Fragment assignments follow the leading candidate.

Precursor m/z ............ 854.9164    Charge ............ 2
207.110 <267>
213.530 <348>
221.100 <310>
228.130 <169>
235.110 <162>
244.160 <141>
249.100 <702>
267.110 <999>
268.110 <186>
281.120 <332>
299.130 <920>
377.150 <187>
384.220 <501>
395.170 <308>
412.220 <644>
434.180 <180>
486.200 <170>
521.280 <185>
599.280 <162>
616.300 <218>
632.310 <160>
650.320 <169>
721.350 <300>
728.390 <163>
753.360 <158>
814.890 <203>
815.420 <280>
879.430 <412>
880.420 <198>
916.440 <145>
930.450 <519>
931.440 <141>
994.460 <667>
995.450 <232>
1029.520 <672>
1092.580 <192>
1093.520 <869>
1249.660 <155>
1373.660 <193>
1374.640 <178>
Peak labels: 412.220 -> internal PSNI; 486.200 -> b(5)-NH3; 521.280 -> y(4); 599.280 -> b(6)-NH3; 616.300 -> b(6); 632.310 -> y(5)-H2O; 650.320 -> y(5); 721.350 -> y(6); 879.430 -> y(8); 930.450 -> y(9)-CH4SO; 994.460 -> y(9); 1029.520 -> y(10)-CH4SO; 1093.520 -> y(10)
Peptide candidates:
  GFPSNIVDSAAENM[Oxidation]IK: high, 90%
PTMs: oxidation on M14 | Chemical formula: C73H117N19O26S | Monoisotopic mass: 1707.8138 Da | Precursor mass error: +2.6 ppm | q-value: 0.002 | Stretches of unproven order: G1-I6, S9-A10, N13-K16

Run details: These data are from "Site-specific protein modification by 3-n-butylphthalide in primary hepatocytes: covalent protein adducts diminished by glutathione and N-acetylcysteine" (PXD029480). The sample was taken from Rattus norvegicus. The protease used was trypsin. The experiment used Q Exactive HF-X as its mass spectrometer.